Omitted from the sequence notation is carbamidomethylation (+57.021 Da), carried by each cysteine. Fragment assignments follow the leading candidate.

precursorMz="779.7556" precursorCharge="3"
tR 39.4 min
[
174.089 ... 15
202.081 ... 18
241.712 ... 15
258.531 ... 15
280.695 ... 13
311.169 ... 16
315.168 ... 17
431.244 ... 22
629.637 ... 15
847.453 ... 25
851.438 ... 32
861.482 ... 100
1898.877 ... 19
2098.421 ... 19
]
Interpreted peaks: 861.482 = y7; 431.244 = y7^2; 202.081 = b2 +NS; 315.168 = b3 +I; 851.438 = b8; 174.089 = a2
Best hit: NSIVVHSNPSNITIPIEDFIK (uncertain)
Measured neutral mass: 2336.245 Da

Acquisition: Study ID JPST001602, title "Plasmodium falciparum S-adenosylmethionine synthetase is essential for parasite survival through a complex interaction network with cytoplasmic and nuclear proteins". The protein sample was treated with trypsin for digestion. For these spectra the fragmentation method was HCD.